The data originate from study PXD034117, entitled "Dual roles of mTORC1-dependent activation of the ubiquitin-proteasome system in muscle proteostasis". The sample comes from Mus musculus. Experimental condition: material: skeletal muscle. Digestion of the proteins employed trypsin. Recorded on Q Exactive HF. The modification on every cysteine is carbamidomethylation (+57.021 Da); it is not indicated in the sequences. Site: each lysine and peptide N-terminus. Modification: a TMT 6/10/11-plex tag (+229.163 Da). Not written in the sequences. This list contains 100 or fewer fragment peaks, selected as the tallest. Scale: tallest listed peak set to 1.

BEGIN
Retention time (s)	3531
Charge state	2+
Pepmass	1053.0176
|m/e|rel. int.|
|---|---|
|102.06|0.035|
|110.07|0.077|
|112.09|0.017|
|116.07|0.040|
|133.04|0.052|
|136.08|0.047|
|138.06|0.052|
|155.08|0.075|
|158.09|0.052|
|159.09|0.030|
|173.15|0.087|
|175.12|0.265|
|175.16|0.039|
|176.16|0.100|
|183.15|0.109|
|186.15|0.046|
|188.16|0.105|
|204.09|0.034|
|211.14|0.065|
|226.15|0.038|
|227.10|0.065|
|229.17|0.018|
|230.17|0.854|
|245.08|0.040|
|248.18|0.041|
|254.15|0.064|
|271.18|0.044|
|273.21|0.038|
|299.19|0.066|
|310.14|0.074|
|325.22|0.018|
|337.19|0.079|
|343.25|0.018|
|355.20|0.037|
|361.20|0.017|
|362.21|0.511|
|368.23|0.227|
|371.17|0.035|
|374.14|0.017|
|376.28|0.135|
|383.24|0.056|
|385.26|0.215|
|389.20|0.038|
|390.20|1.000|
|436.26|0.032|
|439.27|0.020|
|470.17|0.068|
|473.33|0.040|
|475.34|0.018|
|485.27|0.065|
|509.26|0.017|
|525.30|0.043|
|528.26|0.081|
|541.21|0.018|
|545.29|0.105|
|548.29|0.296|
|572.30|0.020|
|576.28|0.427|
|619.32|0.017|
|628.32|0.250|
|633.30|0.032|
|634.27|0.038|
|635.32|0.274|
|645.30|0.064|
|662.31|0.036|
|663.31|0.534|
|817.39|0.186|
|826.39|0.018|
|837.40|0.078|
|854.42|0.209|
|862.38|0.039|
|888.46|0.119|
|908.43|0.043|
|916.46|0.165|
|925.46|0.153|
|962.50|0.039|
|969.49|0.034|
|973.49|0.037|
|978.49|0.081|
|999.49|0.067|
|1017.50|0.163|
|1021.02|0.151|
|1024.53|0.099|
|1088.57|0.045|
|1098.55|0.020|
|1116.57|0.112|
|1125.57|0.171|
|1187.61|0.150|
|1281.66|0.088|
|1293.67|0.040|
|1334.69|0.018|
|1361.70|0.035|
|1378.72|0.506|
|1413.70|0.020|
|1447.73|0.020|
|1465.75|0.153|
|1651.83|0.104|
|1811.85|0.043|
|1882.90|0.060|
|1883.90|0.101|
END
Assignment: CWSPGVTVAPEM(ox)CPIR, 99%
Molecular formula: C88[13C]4H146N23[15N]O26S3
Theoretical neutral mass: 2104.0107 Da
Precursor error: +4.7 ppm
Bond coverage: 12 of 15
Protein match: Fibrillin-1 (Fbn1, Q61554)
Precursor neutral mass: 2104.021 Da
Order taken from the database: P4-G5, P10-E11, P14-I15
Fragment ions:
102.06  imm(E)
112.09  imm(R-NH3)
133.04  imm(C(cam))
155.08  PG internal
158.09  y1-NH3
159.09  imm(W)
175.12  y1
183.15  PI-CO internal
211.14  PI internal
227.10  PE internal
230.17  tag ion
254.15  PGV internal
271.18  y2-NH3
355.20  PGVT internal
362.21  a1
368.23  y3-NH3
371.17  WSP internal
374.14  PEM(ox) internal
385.26  y3
390.20  b1
525.30  PGVTVA internal
528.26  y4-NH3
545.29  y4
548.29  a2
576.28  b2
628.32  y5-CH4SO
635.32  a3
645.30  b3-H2O
663.31  b3
817.39  b5
854.42  y7-CH4SO
888.46  a6
916.46  b6
925.46  y8-CH4SO
999.49  b7-H2O
1017.50  b7
1021.02  p-CH4SO 2+
1024.53  y9-CH4SO
1088.57  a8
1098.55  b8-H2O
1116.57  b8
1125.57  y10-CH4SO
1187.61  b9
1281.66  y12-CH4SO
1378.72  y13-CH4SO
1413.70  b11
1465.75  y14-CH4SO
1651.83  y15-CH4SO